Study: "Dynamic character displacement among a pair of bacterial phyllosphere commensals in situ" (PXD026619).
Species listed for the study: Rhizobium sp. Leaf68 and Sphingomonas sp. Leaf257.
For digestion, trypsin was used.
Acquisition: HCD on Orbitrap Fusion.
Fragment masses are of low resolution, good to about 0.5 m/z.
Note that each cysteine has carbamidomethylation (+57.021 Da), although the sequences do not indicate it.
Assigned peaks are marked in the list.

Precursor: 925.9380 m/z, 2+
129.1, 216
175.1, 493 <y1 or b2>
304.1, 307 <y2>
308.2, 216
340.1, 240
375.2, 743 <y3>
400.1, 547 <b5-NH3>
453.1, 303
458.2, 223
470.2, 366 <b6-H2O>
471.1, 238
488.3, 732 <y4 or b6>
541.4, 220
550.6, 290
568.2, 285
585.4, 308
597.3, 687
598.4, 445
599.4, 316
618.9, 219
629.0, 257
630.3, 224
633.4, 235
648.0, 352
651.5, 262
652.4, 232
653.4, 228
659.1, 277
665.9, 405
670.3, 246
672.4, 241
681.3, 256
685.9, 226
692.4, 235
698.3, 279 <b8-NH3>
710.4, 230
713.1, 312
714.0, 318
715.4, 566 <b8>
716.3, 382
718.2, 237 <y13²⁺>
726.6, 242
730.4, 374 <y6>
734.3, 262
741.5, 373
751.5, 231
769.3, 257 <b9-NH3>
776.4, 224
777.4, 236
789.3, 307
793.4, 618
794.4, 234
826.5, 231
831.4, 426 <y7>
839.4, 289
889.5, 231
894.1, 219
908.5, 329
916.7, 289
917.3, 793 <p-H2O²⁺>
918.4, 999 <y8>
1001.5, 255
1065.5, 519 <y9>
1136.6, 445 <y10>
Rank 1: SSAGNANLAM[Oxidation]STNQLAER
Est. probability: 99%
Mass error: +1.4 ppm
Matched intensity: 37%
Cleavages seen: 8 of 17
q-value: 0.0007
Precursor neutral mass: 1849.861 Da